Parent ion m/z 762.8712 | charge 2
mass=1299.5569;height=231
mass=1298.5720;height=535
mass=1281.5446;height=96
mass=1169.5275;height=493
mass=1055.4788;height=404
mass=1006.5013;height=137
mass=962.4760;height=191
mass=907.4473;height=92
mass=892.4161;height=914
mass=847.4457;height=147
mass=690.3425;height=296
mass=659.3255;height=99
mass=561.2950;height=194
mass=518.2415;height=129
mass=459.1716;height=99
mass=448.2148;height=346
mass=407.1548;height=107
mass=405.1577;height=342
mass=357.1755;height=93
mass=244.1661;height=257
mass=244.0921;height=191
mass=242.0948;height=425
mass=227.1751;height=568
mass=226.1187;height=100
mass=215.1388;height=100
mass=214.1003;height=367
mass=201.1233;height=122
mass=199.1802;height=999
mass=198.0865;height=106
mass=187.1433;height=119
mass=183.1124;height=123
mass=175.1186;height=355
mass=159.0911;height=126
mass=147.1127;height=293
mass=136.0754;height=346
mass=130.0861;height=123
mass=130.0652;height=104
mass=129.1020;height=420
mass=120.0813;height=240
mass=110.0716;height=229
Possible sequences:
- LLENYMAEIASDR | very strong
Monoisotopic mass: 1523.7290 Da
Mass error: -0.8 ppm
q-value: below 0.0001
Order not shown by the fragments: M6-A7, A10-D12
Assignments: 136.0754 is imm(Y); 175.1186 is y1+; 199.1802 is a2+; 227.1751 is b2+; 244.0921 is int(EN); 357.1755 is int(LEN); 407.1548 is int(ENY); 448.2148 is y4+; 561.2950 is y5+; 690.3425 is y6+; 892.4161 is y8+; 1055.4788 is y9+; 1169.5275 is y10+; 1281.5446 is y11-NH3+; 1298.5720 is y11+

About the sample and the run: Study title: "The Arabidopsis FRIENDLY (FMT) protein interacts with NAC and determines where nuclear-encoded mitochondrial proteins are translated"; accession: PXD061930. The analysed material came from Arabidopsis thaliana. The sample: material: seedlings; time: 8 days growth, 6 h biotin labelling; medium: liquid medium; extract: streptavidin-purified biotinylated proteins, on-bead trypsin digest. Proteolysis was carried out with trypsin. Analysis was carried out on Q Exactive Plus.